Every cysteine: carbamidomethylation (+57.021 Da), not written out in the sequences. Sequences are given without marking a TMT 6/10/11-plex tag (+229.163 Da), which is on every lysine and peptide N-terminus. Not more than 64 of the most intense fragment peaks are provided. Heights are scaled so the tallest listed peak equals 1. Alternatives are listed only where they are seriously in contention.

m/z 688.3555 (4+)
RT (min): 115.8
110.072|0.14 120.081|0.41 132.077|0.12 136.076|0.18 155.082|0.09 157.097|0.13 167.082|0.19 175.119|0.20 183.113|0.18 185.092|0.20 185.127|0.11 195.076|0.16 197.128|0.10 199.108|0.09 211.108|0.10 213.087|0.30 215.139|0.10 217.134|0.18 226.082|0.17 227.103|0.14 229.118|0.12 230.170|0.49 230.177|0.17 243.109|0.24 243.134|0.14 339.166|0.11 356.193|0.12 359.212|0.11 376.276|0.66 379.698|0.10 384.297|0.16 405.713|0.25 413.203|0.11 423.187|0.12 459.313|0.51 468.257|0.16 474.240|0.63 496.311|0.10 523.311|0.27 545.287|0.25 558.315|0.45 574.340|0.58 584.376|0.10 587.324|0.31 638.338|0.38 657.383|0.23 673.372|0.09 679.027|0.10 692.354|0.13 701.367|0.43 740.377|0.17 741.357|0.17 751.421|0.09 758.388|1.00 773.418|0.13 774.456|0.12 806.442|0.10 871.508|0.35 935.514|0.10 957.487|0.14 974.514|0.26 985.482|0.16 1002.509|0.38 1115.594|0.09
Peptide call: EDLNGPFLNQLETDPSLDM[Oxidation]K - 99%
Error: +1.6 ppm | Share of listed intensity explained: 58% | Backbone bonds with an ion: 12 of 19 | Species: Homo sapiens | Neutral mass: 2749.393 Da | Order taken from the database: P6-F7, N9-D14, P15-S16
Fragment assignments:
mz,ion
376.276,y1
523.311,y2
638.338,y3
751.421,y4
935.514,y6
468.257,y6²⁺
359.212,b1
474.240,b2
587.324,b3
701.367,b4
758.388,b5
1002.509,b7
1115.594,b8
459.313,y2-CH4SO
574.340,y3-CH4SO
774.456,y5-CH4SO
871.508,y6-CH4SO
740.377,b5-H2O
741.357,b5-NH3
985.482,b7-NH3
673.372,a4
974.514,a7
356.193,internal-LNQ
413.203,internal-DPSL
120.081,imm. F
230.170,tag ion

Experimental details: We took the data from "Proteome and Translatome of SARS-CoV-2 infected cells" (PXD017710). This one is from Homo sapiens. Conditions of this sample: run type: fraction series; material: cells; fraction: 3. The digest was prepared with trypsin. The mass spectrometer used was Q Exactive HF, with HCD as the fragmentation method.